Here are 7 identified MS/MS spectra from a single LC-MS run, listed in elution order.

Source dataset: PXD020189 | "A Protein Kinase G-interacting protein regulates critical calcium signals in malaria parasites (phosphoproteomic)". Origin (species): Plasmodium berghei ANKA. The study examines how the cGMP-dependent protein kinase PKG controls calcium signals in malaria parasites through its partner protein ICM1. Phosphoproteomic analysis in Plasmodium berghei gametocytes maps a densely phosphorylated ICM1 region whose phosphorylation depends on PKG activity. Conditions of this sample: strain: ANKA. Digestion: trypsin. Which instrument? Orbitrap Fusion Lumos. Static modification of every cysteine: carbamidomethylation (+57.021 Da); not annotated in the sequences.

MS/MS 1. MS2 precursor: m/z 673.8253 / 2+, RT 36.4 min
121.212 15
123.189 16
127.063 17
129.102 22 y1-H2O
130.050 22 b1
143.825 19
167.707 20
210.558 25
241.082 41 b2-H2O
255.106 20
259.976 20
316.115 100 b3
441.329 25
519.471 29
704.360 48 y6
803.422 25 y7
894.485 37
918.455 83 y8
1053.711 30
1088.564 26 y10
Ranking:
* (+42.01)-SEGLDVDNAKEK (confidence 99%)

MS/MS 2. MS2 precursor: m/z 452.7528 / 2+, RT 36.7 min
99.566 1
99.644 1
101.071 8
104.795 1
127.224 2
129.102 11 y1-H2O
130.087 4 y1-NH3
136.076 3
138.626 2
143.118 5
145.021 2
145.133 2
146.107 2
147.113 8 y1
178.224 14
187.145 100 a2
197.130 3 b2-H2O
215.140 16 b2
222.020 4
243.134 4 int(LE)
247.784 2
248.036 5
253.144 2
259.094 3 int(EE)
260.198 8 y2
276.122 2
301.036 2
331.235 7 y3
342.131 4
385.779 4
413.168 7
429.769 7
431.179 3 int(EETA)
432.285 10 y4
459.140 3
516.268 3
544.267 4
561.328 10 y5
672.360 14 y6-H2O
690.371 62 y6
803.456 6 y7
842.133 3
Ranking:
* TLEETALK (confidence 99%)

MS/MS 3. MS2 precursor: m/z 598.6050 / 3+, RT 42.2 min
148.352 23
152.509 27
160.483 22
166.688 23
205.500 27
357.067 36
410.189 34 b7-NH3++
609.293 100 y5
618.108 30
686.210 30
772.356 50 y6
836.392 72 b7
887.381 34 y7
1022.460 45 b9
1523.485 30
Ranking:
* LNEHLDNADYSLM(+15.99)DK (confidence 90%)

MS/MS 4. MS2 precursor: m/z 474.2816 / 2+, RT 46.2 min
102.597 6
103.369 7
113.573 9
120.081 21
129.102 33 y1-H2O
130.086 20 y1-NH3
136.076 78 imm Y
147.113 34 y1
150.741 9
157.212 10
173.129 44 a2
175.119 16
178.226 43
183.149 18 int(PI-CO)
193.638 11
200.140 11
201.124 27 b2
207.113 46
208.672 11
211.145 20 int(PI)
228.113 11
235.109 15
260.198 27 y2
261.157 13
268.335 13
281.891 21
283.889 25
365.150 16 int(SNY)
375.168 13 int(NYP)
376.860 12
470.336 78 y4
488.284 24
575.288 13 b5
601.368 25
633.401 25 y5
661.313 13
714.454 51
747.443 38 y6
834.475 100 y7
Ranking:
* ISNYPIIK (confidence 99%)

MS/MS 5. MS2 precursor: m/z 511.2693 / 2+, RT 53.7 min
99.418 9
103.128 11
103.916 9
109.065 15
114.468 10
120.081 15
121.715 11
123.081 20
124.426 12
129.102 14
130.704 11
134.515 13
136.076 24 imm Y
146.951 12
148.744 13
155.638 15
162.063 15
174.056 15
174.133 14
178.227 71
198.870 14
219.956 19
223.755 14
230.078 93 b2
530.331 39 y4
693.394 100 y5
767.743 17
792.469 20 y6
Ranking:
* DNVYEIIR (confidence 90%)

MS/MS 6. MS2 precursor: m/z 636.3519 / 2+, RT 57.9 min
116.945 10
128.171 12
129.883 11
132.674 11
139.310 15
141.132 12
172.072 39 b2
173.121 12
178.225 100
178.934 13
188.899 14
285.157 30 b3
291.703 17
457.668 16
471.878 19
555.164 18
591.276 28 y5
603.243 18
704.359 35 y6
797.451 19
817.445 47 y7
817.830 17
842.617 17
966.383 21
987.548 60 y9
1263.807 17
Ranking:
* NGLGILIDTNNK (confidence 90%)

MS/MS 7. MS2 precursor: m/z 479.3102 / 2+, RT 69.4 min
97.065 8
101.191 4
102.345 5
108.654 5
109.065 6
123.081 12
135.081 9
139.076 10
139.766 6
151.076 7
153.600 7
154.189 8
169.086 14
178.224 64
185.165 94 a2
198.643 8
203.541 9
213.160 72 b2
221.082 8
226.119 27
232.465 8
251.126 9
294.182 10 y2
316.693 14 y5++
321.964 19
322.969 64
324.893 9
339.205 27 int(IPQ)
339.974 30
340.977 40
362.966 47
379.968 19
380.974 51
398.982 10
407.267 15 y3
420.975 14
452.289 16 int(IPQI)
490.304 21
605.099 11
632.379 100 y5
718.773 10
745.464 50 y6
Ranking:
* LVIPQIFK (confidence 90%)